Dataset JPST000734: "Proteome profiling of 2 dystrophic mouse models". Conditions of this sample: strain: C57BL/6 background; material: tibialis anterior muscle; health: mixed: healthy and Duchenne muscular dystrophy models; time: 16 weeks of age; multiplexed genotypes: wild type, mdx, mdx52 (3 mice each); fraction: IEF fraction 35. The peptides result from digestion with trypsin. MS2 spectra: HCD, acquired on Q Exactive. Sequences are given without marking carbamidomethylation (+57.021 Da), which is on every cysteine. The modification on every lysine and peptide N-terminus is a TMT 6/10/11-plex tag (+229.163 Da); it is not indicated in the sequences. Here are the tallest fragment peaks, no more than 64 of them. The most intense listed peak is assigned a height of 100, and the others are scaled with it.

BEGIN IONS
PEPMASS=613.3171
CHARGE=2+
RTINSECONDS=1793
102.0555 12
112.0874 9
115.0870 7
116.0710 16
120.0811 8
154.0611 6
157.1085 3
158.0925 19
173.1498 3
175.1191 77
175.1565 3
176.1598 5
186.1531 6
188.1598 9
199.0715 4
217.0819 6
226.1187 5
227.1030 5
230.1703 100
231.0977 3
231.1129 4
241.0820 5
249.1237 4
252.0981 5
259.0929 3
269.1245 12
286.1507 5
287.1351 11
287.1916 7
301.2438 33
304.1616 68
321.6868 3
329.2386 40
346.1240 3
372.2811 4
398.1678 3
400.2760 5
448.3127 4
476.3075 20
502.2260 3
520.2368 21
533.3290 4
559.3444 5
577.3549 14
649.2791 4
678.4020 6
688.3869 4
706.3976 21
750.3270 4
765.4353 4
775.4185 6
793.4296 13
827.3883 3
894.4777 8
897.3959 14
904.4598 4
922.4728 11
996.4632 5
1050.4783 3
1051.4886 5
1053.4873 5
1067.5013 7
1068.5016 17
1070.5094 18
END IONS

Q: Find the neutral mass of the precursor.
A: 1224.620 Da, found by subtracting 1.00728 from the m/z and multiplying the difference by 2.

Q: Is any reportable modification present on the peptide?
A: Negative.

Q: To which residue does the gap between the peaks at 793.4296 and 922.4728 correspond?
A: The gap is 129.0432, which matches glutamate (E), residue mass 129.0426.

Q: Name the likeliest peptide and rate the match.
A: VFTESEER, probability 0.99

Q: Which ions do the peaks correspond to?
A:
ion	m/z
y1+	175.12
y2+	304.16
y4+	520.24
y5+	649.28
y6+	750.33
y7+	897.40
b1+	329.24
b2+	476.31
b3+	577.35
b4+	706.40
b5+	793.43
b6+	922.47
y1-H2O+	157.11
y1-NH3+	158.09
y2-H2O+	286.15
y2-NH3+	287.14
y4-H2O+	502.23
b3-H2O+	559.34
b4-H2O+	688.39
b5-H2O+	775.42
b6-H2O+	904.46
a1+	301.24
a2+	448.31
a4+	678.40
a5+	765.44
a6+	894.48
ES-H2O internal	199.07
ES internal	217.08
TE internal	231.10
FT-H2O internal	231.11
EE-H2O internal	241.08
FT internal	249.12
EE internal	259.09
ESE internal	346.12
imm(E)	102.06
imm(R-NH3)	112.09
imm(F)	120.08
whole tag	230.17

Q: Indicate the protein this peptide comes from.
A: Phospholipase A-2-activating protein (Plaa, P27612), residues 296 to 303.

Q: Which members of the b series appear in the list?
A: b1, b2, b3, b4, b5 and b6.

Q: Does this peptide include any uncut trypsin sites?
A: Count: 0.

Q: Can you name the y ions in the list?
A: y1, y2, y4, y5, y6 and y7.